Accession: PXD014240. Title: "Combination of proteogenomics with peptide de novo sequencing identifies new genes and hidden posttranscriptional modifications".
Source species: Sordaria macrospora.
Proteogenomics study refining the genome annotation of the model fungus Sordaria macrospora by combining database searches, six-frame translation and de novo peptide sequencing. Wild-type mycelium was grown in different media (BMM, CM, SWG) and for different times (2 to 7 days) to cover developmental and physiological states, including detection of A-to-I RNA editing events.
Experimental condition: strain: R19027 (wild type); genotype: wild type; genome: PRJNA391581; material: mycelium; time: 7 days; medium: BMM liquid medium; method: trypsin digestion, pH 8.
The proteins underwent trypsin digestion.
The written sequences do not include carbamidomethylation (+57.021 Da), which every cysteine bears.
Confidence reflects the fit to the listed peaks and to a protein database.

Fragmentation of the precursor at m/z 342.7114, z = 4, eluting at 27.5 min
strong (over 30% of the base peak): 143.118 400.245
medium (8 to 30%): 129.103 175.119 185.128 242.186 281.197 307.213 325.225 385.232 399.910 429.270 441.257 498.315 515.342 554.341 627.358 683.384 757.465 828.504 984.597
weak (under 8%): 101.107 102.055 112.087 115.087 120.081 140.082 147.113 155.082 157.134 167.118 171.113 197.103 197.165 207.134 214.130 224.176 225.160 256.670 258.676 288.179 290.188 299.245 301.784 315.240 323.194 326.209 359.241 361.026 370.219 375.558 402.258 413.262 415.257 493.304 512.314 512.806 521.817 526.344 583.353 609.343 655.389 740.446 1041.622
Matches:
1. GIGRGVALELARR	firm, 99%
Modifications: none; Chemical formula: C58H106N22O16; Bonds covered: 8 of 12; Protein match: Putative tetrahydroxynaphthalene reductase (teh, A7DWM4); Position in protein: 23-35; Organism: Sordaria macrospora; Neutral mass: 1366.816 Da; Order not fixed by the main ion series: G1-I2, G3-R4, L8-E9, A11-R12
Matched peaks: a_2 (143.118) | y_1 (175.119) | y_4 (515.342) | int(AL) (185.128) | b_5 (441.257) | y_11^3+ (399.910) | y_4-17 (498.315) | y_3-17 (385.232) | y_9 (984.597) | y_7 (828.504) | y_5-17 (627.358) | y_6 (757.465) | b_2 (171.113) | E immonium (102.055) | R-17 immonium (112.087) | a_5 (413.262) | y_3 (402.258) | int(AL-28) (157.134) | int(GRGV) (370.219) | int(GR) (214.130) | y_6-17 (740.446)